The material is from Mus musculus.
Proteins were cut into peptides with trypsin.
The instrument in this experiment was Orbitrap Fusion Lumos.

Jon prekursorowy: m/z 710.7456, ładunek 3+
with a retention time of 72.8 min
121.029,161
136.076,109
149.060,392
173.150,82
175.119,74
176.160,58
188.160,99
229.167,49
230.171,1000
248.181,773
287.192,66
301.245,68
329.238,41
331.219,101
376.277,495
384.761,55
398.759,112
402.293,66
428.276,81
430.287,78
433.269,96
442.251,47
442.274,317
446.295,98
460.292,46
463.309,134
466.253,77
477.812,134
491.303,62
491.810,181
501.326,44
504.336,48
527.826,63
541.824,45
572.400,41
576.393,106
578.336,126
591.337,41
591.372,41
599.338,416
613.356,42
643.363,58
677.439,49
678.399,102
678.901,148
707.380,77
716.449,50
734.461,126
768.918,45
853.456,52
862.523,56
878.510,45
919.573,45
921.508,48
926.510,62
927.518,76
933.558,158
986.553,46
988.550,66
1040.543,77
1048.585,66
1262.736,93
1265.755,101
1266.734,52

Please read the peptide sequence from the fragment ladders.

Precursor m/z 710.7456, charge 3+, neutral mass 2129.215 Da.

y series, read from the C-terminus, starting from water plus a proton (19.018):
y1 376.277: +357.259 = K(+229.16)
y2 463.309: +87.032 = S
y3 576.393: +113.084 = L/I
y4 677.439: +101.046 = T
y5 734.461: +57.022 = G
y6 862.523: +128.062 = Q
y7 933.558: +71.035 = A
y8 1048.585: +115.027 = D
MH+ exceeds the last y ion by 1081.64, corresponding to an unresolved gap

With a proton (1.007) as the starting point, the b ladder from the N-terminus reads:
b1 287.192: +286.185 = G with the terminal +229.16
b 919.573: +632.381 = an unresolved gap

Between the cleavages of b 919.573 and y 1048.585, by the precursor mass: 163.07 = Y

Reading, N- to C-terminus: [+229.1629]-G[gap 632.381]YDAQGTLSK[+229.1629] (unresolved stretches are given as masses). Any L could be I.

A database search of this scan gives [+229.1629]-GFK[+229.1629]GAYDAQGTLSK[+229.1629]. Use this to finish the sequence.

632.381 = FK[+229.1629]GA (calculated 632.385)
Total: 2129.209 Da calculated, 2129.215 Da from the precursor.

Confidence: secure, 99%
Labelled peaks:
136.076  imm Y
230.171  intact tag
287.192  b(1)
376.277  y(1)
460.292  b(5)(2+)
463.309  y(2)
541.824  b(6)(2+)
576.393  y(3)
599.338  b(7)(2+)
677.439  y(4)
716.449  y(5)-H2O
734.461  y(5)
768.918  b(11)-H2O(2+)
862.523  y(6)
919.573  b(5)
933.558  y(7)
1048.585  y(8)